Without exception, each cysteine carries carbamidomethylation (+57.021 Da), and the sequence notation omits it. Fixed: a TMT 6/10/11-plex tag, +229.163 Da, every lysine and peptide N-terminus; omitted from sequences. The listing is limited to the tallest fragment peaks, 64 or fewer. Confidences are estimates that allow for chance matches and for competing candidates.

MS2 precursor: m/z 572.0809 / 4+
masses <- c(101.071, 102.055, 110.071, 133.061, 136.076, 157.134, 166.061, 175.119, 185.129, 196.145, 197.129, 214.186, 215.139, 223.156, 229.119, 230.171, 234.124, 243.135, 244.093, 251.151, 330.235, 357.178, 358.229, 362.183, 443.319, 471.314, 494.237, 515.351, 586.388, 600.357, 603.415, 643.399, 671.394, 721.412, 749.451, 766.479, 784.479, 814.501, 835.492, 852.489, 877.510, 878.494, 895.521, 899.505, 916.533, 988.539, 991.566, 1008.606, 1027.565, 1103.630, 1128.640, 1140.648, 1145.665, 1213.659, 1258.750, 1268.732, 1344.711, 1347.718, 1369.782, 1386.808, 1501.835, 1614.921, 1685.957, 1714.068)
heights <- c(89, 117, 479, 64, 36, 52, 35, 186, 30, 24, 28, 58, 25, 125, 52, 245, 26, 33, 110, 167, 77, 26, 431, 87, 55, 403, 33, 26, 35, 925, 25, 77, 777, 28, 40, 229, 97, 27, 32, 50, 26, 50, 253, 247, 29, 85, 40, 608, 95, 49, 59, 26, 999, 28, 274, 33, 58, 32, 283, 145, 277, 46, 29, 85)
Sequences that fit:
- QLEAIDQLHLEYAKR | very strong
Calculated monoisotopic mass: 2284.2945 Da | Precursor error: -0.0 ppm | Bond coverage: 13 of 14 | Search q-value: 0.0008 | From protein: Alpha-actinin-4 (ACTN4, O43707) | Location: 522-536 | Organism: Homo sapiens | Measured neutral mass: 2284.294 Da | Stretches of unproven order: A13-K14
Annotated peaks: 101.071: Q immonium; 102.055: E immonium; 110.071: H immonium; 136.076: Y immonium; 157.134: internal AI-CO; 175.119: y1; 185.129: internal AI; 215.139: internal LE-CO; 223.156: internal LH-CO; 229.119: internal ID; 230.171: intact tag; 243.135: internal LE; 244.093: internal DQ; 251.151: internal LH; 330.235: a1; 357.178: internal IDQ; 358.229: b1; 443.319: a2; 471.314: b2; 494.237: internal DQLH; 515.351: y2-NH3; 586.388: y3-NH3; 600.357: b3; 603.415: y3; 643.399: a4; 671.394: b4; 721.412: internal EYAK; 749.451: y4-NH3; 766.479: y4; 784.479: b5; 877.510: y5-H2O; 878.494: y5-NH3; 895.521: y5; 899.505: b6; 1008.606: y6; 1027.565: b7; 1128.640: y7-NH3; 1140.648: b8; 1145.665: y7; 1258.750: y8; 1369.782: y9-NH3; 1386.808: y9; 1501.835: y10; 1614.921: y11; 1685.957: y12

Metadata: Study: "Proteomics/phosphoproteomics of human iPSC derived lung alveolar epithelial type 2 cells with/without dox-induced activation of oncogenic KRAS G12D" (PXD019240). The analysed material came from Homo sapiens. The sample: strain: iPSC line with NKX2-1 GFP and SFTPC tdTomato reporters; material: iPSC-derived alveolar epithelial type 2 cells; genotype: doxycycline-inducible KRAS G12D in AAVS1; extract: whole proteome; tmt mix: doxycycline vs vehicle. The digest was prepared with trypsin. What were the spectra measured on? Q Exactive HF-X. Fragments with a clear isotope pattern were recalculated as singly charged ions.